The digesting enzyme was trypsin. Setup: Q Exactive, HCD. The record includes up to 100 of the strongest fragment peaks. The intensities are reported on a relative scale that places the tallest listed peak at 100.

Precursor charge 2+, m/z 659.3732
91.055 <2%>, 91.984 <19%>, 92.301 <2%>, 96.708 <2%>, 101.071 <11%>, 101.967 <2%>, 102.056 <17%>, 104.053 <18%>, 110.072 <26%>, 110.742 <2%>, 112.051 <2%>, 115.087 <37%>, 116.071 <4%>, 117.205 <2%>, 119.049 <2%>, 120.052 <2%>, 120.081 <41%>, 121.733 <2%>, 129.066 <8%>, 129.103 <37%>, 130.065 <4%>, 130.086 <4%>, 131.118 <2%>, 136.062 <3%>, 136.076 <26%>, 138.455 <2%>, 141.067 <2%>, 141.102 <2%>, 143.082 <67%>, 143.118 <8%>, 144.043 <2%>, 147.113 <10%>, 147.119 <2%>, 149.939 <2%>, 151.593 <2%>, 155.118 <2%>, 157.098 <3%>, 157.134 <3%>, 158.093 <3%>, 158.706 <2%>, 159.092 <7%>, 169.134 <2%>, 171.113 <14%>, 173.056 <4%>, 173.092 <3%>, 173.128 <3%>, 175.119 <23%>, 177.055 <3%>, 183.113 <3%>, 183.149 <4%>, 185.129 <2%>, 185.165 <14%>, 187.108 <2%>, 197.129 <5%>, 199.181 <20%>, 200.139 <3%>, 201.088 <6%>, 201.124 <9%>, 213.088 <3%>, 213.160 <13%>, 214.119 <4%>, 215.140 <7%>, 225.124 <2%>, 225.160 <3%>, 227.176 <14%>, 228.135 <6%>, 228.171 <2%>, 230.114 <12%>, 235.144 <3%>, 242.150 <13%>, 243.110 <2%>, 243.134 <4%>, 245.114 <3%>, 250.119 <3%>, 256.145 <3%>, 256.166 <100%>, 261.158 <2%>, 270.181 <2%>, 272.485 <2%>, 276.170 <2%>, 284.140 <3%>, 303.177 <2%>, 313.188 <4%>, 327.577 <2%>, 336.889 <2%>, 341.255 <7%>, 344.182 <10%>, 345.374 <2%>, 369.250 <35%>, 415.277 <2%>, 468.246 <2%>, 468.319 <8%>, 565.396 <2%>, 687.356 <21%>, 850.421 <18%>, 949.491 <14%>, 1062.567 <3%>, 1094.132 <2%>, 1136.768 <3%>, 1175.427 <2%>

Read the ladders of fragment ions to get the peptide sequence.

With a charge of 2+, the precursor at m/z 659.3732 amounts to 1316.732 Da as a neutral molecule.

y ladder as read from the C-terminus, with water plus a proton (19.018) as the base:
y1 175.119: +156.101 = R
y2 303.177: +128.058 = Q
y? 687.356: +384.179 = unidentified residues
y? 850.421: +163.065 = Y
y? 949.491: +99.070 = V
y? 1062.567: +113.076 = L/I
Delta mass, final y ion to intact peptide (MH+): 255.17 = possibly R + V

b series from the N-terminal end, starting value H+ (1.007):
b? 143.082: +142.075 = perhaps A + A
b? 256.166: +113.084 = L/I
b? 369.250: +113.084 = L/I
b? 468.319: +99.069 = V

From these steps alone: [142.075 Da]LLVY[384.179 Da]QR. L is written for L/I.

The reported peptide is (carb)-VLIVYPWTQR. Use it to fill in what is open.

The gap of 142.075 is (carb)-V, calculated 142.074.
The gap of 384.179 is PWT, calculated 384.180.
Peptide mass: 1316.724 Da (calculated).

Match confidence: probable
Fragment matches: {"y1+": 175.119, "y2+": 303.177, "y5+": 687.356, "y5++": 344.182, "y6+": 850.421, "y7+": 949.491, "y8+": 1062.567, "b1+": 143.082, "b2+": 256.166, "b3+": 369.250, "b4+": 468.319, "y1-NH3+": 158.093, "a1+": 115.087, "a2+": 228.171, "a3+": 341.255, "int(IV-CO)": 185.165, "int(LI-CO)": 199.181, "int(IV)": 213.160, "int(LI)": 227.176, "int(TQ)": 230.114, "int(PW-CO)": 256.145, "int(PW)": 284.140, "immonium Q": 101.071, "immonium Y": 136.076, "immonium W": 159.092}